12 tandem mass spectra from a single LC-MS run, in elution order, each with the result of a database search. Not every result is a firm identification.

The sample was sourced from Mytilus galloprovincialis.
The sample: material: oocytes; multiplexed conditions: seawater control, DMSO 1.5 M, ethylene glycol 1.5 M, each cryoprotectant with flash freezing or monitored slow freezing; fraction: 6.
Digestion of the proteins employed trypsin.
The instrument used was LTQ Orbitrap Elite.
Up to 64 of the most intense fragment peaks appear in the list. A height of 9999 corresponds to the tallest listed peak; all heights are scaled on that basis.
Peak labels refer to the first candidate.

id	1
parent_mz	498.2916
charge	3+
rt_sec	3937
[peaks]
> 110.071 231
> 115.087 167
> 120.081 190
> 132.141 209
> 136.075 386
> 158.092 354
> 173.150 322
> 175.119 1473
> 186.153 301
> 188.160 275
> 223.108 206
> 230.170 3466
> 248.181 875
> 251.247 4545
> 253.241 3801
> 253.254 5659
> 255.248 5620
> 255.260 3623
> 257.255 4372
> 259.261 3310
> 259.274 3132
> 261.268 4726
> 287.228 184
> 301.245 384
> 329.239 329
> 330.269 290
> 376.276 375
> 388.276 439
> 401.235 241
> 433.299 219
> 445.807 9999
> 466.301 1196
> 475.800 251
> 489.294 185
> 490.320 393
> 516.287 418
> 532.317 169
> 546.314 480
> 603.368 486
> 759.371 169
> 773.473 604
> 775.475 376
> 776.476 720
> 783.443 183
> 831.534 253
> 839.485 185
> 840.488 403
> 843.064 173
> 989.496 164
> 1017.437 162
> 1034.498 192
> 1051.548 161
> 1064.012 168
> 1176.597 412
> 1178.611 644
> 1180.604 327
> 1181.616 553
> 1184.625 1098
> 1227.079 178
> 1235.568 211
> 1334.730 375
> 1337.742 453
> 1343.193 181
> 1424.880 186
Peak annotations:
y1	175.119
y4	516.287
y6	759.371
b4^2	489.294
b5^2	546.314
y1-NH3	158.092
Imm-F	120.081
intact tag	230.170
Hits:
- (+229.16)-FK(+229.16)NENNLR | very likely
Mass error: -2.3 ppm
Explained intensity: 9%
Protein's organism: Mytilus galloprovincialis
Order not fixed by the main ion series: F1-K2, N3-E4, N6-L7

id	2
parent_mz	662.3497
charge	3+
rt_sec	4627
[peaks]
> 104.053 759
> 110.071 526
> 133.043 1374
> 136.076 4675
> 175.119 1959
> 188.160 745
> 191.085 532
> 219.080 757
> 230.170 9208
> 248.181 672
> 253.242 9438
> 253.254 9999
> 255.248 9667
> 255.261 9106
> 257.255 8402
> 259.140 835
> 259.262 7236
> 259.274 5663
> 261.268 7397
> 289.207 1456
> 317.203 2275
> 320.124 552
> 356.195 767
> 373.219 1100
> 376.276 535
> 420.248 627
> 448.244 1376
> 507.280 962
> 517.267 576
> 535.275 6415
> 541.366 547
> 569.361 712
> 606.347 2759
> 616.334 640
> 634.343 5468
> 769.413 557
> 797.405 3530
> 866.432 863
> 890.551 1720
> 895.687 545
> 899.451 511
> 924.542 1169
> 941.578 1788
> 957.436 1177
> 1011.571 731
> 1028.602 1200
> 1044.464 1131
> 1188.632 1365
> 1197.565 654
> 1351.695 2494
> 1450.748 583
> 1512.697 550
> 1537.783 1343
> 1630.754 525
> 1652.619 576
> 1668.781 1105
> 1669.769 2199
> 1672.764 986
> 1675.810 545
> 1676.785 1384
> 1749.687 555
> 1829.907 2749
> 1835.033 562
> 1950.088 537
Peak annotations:
y1	175.119
y3	373.219
y6	941.578
y7	1028.602
y8	1188.632
y9	1351.695
y10	1450.748
y11	1537.783
y11^2	769.413
b1	317.203
b2	448.244
b3	535.275
b4	634.343
b5	797.405
b6	957.436
b7	1044.464
y2-NH3	259.140
y3-NH3	356.195
y6-NH3	924.542
y7-NH3	1011.571
b3-H2O	517.267
b4-H2O	616.334
a1	289.207
a2	420.248
a3	507.280
a4	606.347
internal PNK(+229.16)	569.361
Imm-M	104.053
Imm-C(cam)	133.043
Imm-Y	136.076
intact tag	230.170
Hits:
- (+229.16)-SMSVYC(+57.02)SPNK(+229.16)PTR | near certain
Mass error: -0.2 ppm
Explained intensity: 41%
Protein's organism: Mytilus galloprovincialis
Order not fixed by the main ion series: P8-K10, P11-T12

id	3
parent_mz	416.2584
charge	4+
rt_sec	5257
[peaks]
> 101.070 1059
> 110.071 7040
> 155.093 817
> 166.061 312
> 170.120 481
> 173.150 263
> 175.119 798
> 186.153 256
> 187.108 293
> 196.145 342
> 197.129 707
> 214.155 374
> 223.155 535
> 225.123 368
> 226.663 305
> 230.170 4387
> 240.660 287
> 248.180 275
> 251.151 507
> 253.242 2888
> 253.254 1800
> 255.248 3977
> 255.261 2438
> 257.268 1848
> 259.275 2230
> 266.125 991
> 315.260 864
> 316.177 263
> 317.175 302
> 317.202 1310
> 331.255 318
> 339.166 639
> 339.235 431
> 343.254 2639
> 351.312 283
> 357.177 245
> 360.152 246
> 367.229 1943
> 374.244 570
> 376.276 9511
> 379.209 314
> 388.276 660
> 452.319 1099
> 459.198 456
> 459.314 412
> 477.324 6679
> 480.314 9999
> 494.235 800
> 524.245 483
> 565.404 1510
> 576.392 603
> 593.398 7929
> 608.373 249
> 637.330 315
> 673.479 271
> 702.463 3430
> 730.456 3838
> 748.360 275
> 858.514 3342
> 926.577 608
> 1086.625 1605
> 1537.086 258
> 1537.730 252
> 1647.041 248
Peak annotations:
y1	376.276
y2	477.324
y3	576.392
b1	343.254
b2	480.314
b2^2	240.660
b3	593.398
b4	730.456
b5	858.514
b7	1086.625
y2-H2O	459.314
a1	315.260
a2	452.319
a3	565.404
a4	702.463
internal HI-CO	223.155
internal HI	251.151
internal HQ	266.125
internal QLD	357.177
internal IHQ	379.209
internal HQLD	494.235
Imm-Q	101.070
Imm-H	110.071
intact tag	230.170
Hits:
- (+229.16)-LHIHQLDVTK(+229.16) | near certain
Mass error: +0.9 ppm
Explained intensity: 69%
Order not fixed by the main ion series: L6-D7

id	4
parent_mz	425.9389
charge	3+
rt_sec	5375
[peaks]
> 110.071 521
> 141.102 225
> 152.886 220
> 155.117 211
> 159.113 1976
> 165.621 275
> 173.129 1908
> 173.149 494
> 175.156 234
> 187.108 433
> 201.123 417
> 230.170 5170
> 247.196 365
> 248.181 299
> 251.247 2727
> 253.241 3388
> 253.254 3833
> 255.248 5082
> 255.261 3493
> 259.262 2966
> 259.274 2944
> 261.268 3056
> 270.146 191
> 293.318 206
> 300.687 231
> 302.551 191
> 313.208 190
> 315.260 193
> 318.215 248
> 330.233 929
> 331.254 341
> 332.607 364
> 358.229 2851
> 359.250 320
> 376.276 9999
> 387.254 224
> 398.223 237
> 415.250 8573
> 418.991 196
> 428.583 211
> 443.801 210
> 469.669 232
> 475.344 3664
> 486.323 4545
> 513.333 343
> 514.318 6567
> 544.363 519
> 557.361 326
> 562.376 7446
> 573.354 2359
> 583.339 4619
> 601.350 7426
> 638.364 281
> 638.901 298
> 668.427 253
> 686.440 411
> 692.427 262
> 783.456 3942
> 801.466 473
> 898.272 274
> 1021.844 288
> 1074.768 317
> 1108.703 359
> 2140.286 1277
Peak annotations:
y1	376.276
y2	475.344
y3	562.376
b1	358.229
b2	415.250
b3	514.318
b4	601.350
b6	801.466
y1-NH3	359.250
y3-H2O	544.363
b2-NH3	398.223
b4-H2O	583.339
b6-H2O	783.456
a1	330.233
a2	387.254
a3	486.323
a4	573.354
internal VS-CO	159.113
internal SI-CO	173.129
internal VS	187.108
internal SI	201.123
intact tag	230.170
Hits:
- (+229.16)-QGVSISVK(+229.16) | near certain
Mass error: -1.2 ppm
Explained intensity: 66%
Protein's organism: Mytilus galloprovincialis
Order not fixed by the main ion series: none

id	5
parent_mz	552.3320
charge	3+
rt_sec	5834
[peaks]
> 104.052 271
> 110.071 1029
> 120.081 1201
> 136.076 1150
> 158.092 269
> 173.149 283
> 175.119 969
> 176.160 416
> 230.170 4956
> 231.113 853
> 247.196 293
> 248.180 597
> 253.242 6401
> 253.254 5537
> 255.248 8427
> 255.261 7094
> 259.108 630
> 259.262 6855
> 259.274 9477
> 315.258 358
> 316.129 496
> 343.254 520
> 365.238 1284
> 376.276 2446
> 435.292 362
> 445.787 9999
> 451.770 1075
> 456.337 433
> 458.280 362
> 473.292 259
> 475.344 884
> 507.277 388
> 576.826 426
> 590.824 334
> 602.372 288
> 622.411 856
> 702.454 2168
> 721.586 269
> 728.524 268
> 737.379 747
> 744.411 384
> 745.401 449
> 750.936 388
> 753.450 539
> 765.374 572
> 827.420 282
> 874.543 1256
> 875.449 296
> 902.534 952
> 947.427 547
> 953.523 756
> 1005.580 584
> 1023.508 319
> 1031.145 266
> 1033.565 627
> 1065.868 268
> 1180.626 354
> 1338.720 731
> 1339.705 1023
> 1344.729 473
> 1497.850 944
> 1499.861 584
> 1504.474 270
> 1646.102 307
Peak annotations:
y1	376.276
y2	475.344
y3	622.411
y4	753.450
y6	953.523
b2	702.454
b4	902.534
b4^2	451.770
b5	1033.565
b6^2	590.824
a4	874.543
a5	1005.580
Imm-M	104.052
Imm-F	120.081
intact tag	230.170
Hits:
- (+229.16)-K(+229.16)DAEMFVK(+229.16) | very likely
Mass error: +0.6 ppm
Explained intensity: 20%
Protein's organism: Mytilus galloprovincialis
Order not fixed by the main ion series: K1-D2, A3-E4

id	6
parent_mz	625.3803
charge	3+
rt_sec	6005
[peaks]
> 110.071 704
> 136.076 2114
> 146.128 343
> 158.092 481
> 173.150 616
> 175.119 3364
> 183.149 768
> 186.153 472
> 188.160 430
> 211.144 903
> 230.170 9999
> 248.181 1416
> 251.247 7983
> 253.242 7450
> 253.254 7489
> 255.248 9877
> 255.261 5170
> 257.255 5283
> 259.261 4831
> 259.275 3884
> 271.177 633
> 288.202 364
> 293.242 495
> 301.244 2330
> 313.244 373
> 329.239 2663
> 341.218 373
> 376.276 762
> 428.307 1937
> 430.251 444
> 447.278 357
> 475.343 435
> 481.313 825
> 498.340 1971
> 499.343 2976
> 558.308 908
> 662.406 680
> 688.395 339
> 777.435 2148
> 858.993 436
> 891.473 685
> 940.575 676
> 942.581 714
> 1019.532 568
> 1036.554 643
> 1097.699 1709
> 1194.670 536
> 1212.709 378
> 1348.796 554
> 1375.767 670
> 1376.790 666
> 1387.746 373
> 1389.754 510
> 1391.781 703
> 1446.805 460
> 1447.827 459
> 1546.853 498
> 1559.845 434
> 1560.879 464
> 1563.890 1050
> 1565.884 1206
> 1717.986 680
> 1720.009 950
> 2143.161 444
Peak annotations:
y1	175.119
y2	288.202
y4	498.340
y7	1097.699
y8	1212.709
y9	1375.767
y9^2	688.395
y10	1446.805
b1	329.239
b2	428.307
b3	499.343
b4	662.406
b5	777.435
b6	891.473
b7	1019.532
b8	1376.790
y1-NH3	158.092
y2-NH3	271.177
y4-NH3	481.313
a1	301.244
a8	1348.796
Imm-Y	136.076
intact tag	230.170
Hits:
- (+229.16)-VVAYDNQK(+229.16)PLLR | near certain
Mass error: -0.0 ppm
Explained intensity: 35%
Protein's organism: Mytilus galloprovincialis
Order not fixed by the main ion series: P9-L10

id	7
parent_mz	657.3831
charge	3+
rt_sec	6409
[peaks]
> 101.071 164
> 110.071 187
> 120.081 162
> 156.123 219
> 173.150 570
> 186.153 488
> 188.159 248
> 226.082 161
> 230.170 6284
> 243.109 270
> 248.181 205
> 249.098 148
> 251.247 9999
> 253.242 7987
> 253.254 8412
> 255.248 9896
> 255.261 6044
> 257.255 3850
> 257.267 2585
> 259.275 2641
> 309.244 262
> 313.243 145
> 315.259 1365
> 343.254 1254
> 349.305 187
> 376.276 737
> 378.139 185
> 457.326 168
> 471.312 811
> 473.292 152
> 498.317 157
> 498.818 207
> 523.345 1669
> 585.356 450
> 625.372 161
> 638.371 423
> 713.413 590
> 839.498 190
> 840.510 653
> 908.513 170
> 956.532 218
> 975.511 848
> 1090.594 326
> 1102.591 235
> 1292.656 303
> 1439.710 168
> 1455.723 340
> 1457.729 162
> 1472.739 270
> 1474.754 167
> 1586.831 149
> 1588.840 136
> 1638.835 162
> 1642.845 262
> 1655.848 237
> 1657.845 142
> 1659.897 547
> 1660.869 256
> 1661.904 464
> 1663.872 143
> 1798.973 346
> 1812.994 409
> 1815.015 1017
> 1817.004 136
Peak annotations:
y1	376.276
y2	523.345
y3	638.371
y4^2	498.317
b1	343.254
b2	471.312
b3	585.356
b4	713.413
b6	975.511
a1	315.259
Imm-Q	101.071
Imm-F	120.081
intact tag	230.170
Hits:
- (+229.16)-IQNQFDK(+229.16)DFK(+229.16) | very likely
Mass error: +1.7 ppm
Explained intensity: 19%
Protein's organism: Mytilus galloprovincialis
Order not fixed by the main ion series: F5-D6

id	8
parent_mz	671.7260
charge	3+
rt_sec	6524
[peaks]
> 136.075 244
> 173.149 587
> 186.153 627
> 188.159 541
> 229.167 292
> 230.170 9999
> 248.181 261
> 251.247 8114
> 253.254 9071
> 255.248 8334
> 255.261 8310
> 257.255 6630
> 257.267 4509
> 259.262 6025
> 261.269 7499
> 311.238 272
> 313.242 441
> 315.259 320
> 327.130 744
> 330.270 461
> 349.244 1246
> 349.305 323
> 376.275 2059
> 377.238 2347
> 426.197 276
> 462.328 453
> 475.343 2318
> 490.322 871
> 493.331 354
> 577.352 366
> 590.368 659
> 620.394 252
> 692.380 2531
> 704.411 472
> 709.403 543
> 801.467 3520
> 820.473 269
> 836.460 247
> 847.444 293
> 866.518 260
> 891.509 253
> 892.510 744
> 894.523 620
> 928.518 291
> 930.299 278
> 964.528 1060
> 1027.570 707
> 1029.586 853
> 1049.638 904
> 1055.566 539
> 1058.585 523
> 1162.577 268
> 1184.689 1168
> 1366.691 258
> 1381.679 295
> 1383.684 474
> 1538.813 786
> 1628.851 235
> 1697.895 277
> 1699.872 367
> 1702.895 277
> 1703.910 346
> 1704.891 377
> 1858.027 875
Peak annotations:
y1	376.275
y2	475.343
y3	590.368
y4	704.411
y5	801.467
y6	964.528
b1	377.238
b2	490.322
b3	577.352
b4	692.380
b5	1049.638
b9	1538.813
a1	349.244
a2	462.328
Imm-Y	136.075
intact tag	230.170
Hits:
- (+229.16)-FLSDK(+229.16)YPNDVK(+229.16) | near certain
Mass error: +0.5 ppm
Explained intensity: 28%
Protein's organism: Mytilus galloprovincialis
Order not fixed by the main ion series: none

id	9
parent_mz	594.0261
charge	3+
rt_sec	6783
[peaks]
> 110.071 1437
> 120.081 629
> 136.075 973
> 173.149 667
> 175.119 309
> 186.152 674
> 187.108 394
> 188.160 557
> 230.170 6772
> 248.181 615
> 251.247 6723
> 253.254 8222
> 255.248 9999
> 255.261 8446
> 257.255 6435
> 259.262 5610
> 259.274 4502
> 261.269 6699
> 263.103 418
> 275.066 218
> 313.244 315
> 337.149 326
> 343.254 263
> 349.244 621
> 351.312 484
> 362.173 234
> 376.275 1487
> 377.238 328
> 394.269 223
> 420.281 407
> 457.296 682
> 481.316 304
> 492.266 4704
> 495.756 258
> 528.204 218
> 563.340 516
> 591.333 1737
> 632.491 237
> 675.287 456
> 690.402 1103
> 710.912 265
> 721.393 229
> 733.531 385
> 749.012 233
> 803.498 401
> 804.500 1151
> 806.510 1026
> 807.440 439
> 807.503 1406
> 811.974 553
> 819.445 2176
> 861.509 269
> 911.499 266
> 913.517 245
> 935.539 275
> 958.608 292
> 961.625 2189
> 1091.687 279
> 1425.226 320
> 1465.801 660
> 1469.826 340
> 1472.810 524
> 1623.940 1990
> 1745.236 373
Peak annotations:
y1	376.275
y2	733.531
y4	961.625
y4^2	481.316
b1	377.238
b2	492.266
b3	591.333
b4	690.402
b5	819.445
a1	349.244
a3	563.340
Imm-F	120.081
intact tag	230.170
Hits:
- (+229.16)-FDVVEPMK(+229.16)K(+229.16) | near certain
Mass error: -0.5 ppm
Explained intensity: 23%
Protein's organism: Mytilus galloprovincialis
Order not fixed by the main ion series: P6-M7

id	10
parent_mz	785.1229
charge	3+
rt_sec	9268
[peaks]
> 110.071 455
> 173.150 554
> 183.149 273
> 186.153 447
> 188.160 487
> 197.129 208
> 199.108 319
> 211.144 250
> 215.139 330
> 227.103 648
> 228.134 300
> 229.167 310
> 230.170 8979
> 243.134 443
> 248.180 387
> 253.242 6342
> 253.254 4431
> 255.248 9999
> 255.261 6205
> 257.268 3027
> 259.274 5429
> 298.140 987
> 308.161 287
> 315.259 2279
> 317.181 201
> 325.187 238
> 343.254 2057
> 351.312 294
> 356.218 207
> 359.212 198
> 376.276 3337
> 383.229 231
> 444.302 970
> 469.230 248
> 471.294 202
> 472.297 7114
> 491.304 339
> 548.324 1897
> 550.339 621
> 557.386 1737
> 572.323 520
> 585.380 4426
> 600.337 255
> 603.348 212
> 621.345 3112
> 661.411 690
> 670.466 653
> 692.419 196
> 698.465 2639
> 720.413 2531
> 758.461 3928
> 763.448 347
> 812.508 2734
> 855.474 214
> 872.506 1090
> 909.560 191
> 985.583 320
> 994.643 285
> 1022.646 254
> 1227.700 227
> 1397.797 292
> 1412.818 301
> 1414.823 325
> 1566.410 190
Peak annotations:
y1	376.276
y3	550.339
y5	763.448
b3	621.345
b4	720.413
a4	692.419
Imm-H	110.071
intact tag	230.170
Hits:
- (+229.16)-YIDVPHIPEAIINVSSK(+229.16) | toss-up
Likely also present: (+229.16)-IELLNPLGDK(+229.16) [z=2] - b2 472.297, y2 491.304, y3 548.324, b3 585.380, y4 661.411, b4 698.465, y5 758.461, b5 812.508, y6 872.506, b6 909.560, y7 985.583, b7 1022.646

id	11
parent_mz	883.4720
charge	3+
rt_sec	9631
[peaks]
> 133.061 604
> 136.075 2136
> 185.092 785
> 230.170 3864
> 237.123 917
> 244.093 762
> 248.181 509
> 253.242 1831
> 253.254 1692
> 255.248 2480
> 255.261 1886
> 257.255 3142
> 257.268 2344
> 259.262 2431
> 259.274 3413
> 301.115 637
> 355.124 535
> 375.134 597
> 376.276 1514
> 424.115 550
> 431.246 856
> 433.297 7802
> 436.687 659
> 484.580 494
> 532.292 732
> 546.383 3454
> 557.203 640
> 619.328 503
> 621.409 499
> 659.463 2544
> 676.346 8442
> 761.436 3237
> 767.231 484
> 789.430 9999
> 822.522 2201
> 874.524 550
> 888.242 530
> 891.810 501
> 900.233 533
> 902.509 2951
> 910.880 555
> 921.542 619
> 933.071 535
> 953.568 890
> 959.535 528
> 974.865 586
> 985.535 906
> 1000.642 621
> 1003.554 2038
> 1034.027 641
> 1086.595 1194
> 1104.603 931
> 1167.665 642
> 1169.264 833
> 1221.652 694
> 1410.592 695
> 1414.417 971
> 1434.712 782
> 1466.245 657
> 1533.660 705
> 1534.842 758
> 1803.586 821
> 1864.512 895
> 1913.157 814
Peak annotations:
y1	376.276
y2	433.297
y3	546.383
y4	659.463
y5	822.522
y6	953.568
b3	431.246
b4	532.292
b5	619.328
b6	676.346
b7	789.430
b8	902.509
b9	1003.554
b10	1104.603
b10-H2O	1086.595
a7	761.436
a8	874.524
internal QD	244.093
internal GQD	301.115
internal DQM	375.134
Imm-Y	136.075
intact tag	230.170
Hits:
- (+229.16)-GGSTSGLLTTYGQDQMYLLGK(+229.16) | near certain
Mass error: +0.3 ppm
Explained intensity: 58%
Protein's organism: Mytilus galloprovincialis
Order not fixed by the main ion series: G1-S3, Y11-Q15

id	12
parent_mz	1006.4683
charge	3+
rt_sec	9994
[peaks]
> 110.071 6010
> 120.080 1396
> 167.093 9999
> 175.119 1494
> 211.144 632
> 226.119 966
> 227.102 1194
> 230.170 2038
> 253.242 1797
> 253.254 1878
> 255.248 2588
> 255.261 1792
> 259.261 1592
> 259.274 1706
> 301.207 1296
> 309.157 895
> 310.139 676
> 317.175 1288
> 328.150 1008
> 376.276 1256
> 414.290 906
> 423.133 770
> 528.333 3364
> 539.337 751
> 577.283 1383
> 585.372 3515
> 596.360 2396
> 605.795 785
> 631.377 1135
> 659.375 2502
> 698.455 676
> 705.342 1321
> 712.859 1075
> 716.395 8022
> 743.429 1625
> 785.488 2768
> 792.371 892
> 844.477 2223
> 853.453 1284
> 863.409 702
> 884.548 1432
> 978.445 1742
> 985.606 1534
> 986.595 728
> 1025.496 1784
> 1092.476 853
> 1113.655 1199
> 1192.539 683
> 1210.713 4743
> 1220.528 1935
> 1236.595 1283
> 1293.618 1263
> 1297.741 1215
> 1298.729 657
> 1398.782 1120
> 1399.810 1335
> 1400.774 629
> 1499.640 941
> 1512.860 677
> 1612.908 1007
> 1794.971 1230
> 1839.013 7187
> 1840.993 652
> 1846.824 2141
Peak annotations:
y1	376.276
y2	539.337
y3	596.360
y4	743.429
y5	844.477
b3	577.283
b4	705.342
b5	792.371
b6	863.409
b7	978.445
b8	1092.476
b9	1220.528
a9	1192.539
Imm-F	120.080
intact tag	230.170
Hits:
- (+229.16)-MSEQSADNQMFWNM(+15.99)DITFGYK(+229.16) | toss-up
- (+229.16)-MSEQSADNQM(+15.99)FWNMDITFGYK(+229.16) | long shot
Protein's organism: Mytilus galloprovincialis